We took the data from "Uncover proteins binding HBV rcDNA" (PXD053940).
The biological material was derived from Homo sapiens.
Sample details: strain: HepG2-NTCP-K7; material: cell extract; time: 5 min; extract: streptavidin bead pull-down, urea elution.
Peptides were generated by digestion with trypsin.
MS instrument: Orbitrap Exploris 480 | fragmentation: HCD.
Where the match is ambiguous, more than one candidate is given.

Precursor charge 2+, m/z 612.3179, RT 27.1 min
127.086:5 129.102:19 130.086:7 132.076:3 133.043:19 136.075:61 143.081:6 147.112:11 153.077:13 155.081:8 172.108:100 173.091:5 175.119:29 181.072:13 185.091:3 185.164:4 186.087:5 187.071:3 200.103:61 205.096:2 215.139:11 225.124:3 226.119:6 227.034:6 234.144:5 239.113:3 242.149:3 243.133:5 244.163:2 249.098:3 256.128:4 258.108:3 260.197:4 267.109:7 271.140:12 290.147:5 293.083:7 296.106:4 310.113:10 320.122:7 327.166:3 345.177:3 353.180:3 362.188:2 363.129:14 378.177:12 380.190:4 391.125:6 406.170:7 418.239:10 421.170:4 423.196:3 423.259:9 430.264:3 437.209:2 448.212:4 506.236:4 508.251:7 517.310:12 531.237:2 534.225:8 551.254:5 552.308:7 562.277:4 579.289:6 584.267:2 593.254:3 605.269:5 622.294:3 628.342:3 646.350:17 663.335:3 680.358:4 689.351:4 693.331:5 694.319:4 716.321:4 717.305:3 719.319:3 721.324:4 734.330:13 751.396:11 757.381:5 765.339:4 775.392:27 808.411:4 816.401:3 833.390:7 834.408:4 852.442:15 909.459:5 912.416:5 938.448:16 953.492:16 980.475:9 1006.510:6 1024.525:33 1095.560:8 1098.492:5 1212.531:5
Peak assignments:
147.11,y1
260.20,y2
423.26,y3
552.31,y4
680.36,y5
751.40,y6
852.44,y7
953.49,y8
1024.53,y9
1095.56,y10
200.10,b2
271.14,b3
129.10,y1-18
130.09,y1-17
663.34,y5-17
1006.51,y9-18
172.11,a2
143.08,internal AA
155.08,internal AT-18
173.09,internal AT
258.11,internal QE
345.18,internal AATT
421.17,internal QEY
136.08,imm(Y)
Best candidate: [Carbamidomethyl]-AAATTAQEYLK (moderate, 80%) / another sequence or form (very low, 20%)